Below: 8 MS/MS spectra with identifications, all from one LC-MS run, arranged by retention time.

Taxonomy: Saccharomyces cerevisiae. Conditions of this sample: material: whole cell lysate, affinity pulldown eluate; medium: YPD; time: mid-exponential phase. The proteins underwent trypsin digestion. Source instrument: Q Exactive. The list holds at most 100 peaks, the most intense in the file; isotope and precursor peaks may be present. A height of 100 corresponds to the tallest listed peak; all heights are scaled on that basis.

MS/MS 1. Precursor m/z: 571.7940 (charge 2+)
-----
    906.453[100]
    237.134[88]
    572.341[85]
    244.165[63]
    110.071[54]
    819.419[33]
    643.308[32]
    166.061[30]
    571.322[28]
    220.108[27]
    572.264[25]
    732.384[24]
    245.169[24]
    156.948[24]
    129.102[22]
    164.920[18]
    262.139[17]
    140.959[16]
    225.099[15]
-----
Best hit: VHSSPSSNSLK, probability 0.90
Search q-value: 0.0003
Assignments: 732.384 is y7, 819.419 is y8, 906.453 is y9, 237.134 is b2, 129.102 is y1-18, 225.099 is internal-HS, 110.071 is imm H

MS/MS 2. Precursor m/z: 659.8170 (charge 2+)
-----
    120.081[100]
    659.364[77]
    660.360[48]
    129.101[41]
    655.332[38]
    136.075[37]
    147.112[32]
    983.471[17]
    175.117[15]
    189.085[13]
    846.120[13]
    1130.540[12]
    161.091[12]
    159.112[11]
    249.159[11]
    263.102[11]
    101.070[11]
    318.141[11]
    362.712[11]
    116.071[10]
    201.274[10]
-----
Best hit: STFDNVEELHK, probability 0.90
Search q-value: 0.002
Assignments: 147.112 is y1, 655.332 is y5, 983.471 is y8, 1130.540 is y9, 189.085 is b2, 129.101 is y1-18, 318.141 is b3-18, 161.091 is a2, 263.102 is internal-FD, 120.081 is imm F

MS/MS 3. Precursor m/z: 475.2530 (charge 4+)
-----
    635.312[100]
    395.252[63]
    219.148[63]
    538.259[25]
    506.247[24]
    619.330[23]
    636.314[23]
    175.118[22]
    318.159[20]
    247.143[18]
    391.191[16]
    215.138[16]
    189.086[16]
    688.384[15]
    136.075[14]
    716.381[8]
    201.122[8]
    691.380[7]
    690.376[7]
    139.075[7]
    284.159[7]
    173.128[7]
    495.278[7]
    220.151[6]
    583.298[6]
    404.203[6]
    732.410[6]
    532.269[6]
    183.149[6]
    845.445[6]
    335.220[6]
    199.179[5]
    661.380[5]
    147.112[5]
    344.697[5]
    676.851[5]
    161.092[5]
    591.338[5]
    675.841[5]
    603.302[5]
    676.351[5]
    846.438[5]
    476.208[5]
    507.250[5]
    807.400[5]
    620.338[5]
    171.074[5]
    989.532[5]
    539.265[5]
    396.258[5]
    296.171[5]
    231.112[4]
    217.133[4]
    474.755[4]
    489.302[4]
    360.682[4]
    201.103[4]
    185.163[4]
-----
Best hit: FVTSLPHRDPIPFSER, probability 0.90
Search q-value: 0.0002
Assignments: 175.118 is y1, 391.191 is y3, 538.259 is y4, 635.312 is y5, 318.159 is y5^2, 845.445 is y7, 675.841 is y11^2, 247.143 is b2, 219.148 is a2, 161.092 is internal-TS-28, 171.074 is internal-TS-18, 173.128 is internal-VT-28, 189.086 is internal-TS, 201.122 is internal-VT, 506.247 is internal-PHRD, 716.381 is internal-PHRDPI, 220.151 is a2 isotope, 507.250 is internal-PHRD isotope, 539.265 is y4 isotope, 636.314 is y5 isotope

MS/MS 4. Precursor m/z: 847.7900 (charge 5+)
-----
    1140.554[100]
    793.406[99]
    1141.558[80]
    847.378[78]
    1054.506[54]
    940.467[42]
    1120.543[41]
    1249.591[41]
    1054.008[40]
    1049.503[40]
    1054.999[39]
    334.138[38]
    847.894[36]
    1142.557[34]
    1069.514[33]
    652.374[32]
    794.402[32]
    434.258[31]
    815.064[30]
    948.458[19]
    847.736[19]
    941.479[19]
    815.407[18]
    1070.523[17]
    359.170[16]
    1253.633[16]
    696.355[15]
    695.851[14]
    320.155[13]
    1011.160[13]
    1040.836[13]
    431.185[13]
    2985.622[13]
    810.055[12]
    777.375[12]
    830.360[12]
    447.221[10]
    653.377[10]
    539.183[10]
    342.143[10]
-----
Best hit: STNQSNENDQSSLSQHNEKPGSAQFEHIAEFPFDSTVK, probability 0.90
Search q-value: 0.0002
Assignments: 434.258 is y4, 696.355 is y6, 793.406 is y7, 940.467 is y8, 1069.514 is y9, 1140.554 is y10, 1253.633 is y11, 695.851 is y12^2, 1054.008 is y19^2, 431.185 is b4, 794.402 is y7 isotope, 941.479 is y8 isotope, 1054.506 is y19^2 isotope, 1054.999 is y19^2 2nd isotope, 1070.523 is y9 isotope, 1141.558 is y10 isotope, 1142.557 is y10 2nd isotope

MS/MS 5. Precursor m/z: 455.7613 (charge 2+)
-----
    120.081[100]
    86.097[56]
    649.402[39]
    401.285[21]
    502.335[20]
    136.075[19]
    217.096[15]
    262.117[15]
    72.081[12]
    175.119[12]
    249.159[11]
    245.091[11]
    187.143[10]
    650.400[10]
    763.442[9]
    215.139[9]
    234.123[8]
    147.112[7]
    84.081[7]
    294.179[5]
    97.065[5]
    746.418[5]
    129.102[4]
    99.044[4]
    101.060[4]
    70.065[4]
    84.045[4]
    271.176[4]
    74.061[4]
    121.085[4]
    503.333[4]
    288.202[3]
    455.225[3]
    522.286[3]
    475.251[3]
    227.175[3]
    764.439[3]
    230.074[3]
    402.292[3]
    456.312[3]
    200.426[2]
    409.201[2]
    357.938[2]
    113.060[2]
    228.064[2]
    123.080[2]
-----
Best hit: FNFTLLR, probability 0.99
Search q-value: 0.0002
Assignments: 175.119 is y1, 288.202 is y2, 401.285 is y3, 502.335 is y4, 649.402 is y5, 763.442 is y6, 262.117 is b2, 271.176 is y2-17, 746.418 is y6-17, 245.091 is b2-17, 234.123 is a2, 187.143 is internal-TL-28, 215.139 is internal-TL, 227.175 is internal-LL, 74.061 is imm T, 86.097 is imm L/I, 120.081 is imm F, 121.085 is imm F isotope, 503.333 is y4 isotope, 650.400 is y5 isotope, 764.439 is y6 isotope

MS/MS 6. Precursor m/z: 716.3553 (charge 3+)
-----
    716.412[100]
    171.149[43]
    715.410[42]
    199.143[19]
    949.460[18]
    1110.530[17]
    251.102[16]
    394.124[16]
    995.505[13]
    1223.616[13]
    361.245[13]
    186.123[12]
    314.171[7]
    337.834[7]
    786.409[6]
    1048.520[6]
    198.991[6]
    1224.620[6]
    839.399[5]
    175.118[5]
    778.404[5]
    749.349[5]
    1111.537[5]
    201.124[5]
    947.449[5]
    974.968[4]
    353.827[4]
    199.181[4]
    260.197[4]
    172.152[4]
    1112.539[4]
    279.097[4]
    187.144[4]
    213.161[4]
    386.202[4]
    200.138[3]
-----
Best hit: VVDYDFGKIDGSFDEVTLK, probability 0.90
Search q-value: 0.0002
Assignments: 260.197 is y2, 361.245 is y3, 995.505 is y9, 1110.530 is y10, 1223.616 is y11, 778.404 is y14^2, 974.968 is y17^2, 199.143 is b2, 314.171 is b3, 171.149 is a2, 186.123 is internal-GK, 201.124 is internal-VT, 251.102 is internal-DY-28, 279.097 is internal-DY, 394.124 is internal-DYD, 172.152 is a2 isotope, 1111.537 is y10 isotope, 1112.539 is y10 2nd isotope, 1224.620 is y11 isotope

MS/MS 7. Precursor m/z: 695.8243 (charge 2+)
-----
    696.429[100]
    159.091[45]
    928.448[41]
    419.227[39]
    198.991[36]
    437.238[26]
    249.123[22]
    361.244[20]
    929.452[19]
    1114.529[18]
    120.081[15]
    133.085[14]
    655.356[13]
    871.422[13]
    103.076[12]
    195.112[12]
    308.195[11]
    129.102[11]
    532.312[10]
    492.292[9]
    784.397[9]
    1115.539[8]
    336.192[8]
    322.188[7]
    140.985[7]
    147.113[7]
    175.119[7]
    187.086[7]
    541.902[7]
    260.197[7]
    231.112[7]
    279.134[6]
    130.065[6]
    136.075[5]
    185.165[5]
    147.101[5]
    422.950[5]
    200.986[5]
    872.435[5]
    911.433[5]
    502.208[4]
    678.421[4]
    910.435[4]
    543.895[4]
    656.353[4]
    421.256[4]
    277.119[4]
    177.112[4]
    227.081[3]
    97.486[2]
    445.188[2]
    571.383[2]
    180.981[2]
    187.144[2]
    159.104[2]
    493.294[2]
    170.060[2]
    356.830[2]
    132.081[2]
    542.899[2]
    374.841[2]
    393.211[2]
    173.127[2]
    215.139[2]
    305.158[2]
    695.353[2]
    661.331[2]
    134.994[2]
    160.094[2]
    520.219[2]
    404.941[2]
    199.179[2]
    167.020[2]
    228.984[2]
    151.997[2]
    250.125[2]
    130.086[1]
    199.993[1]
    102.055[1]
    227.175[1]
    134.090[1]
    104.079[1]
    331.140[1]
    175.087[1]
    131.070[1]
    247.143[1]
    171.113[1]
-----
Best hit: EFWGSEYAVFR, probability 0.99
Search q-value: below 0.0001
Assignments: 175.119 is y1, 322.188 is y2, 421.256 is y3, 492.292 is y4, 655.356 is y5, 784.397 is y6, 871.422 is y7, 928.448 is y8, 1114.529 is y9, 277.119 is b2, 520.219 is b4, 305.158 is y2-17, 910.435 is y8-18, 911.433 is y8-17, 445.188 is b3-18, 502.208 is b4-18, 102.055 is a1, 249.123 is a2, 171.113 is internal-AV, 247.143 is internal-VF, 331.140 is internal-WGS, 120.081 is imm F, 136.075 is imm Y, 159.091 is imm W, 160.094 is imm W isotope, 250.125 is a2 isotope, 493.294 is y4 isotope, 656.353 is y5 isotope, 929.452 is y8 isotope, 1115.539 is y9 isotope

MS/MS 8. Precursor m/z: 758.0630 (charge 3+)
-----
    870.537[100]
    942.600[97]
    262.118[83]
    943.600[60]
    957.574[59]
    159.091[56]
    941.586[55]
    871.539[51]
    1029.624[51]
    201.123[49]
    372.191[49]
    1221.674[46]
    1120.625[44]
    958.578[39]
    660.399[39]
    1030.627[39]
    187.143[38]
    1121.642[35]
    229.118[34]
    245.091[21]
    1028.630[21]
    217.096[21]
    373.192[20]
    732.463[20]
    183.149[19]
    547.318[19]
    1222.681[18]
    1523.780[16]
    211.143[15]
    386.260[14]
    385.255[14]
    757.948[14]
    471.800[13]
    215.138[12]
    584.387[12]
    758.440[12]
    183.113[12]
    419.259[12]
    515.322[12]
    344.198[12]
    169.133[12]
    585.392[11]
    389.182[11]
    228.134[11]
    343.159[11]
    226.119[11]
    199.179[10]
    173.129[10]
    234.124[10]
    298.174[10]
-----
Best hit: FNFDLLDWTYSPIIQSGKK, probability 0.90
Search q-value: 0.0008
Assignments: 419.259 is y4, 547.318 is y5, 660.399 is y6, 870.537 is y8, 957.574 is y9, 1120.625 is y10, 1221.674 is y11, 262.118 is b2, 245.091 is b2-17, 234.124 is a2, 183.149 is internal-PI-28, 201.123 is internal-DL-28, 211.143 is internal-PI, 229.118 is internal-DL, 298.174 is internal-SPI, 159.091 is imm W, 871.539 is y8 isotope, 958.578 is y9 isotope, 1222.681 is y11 isotope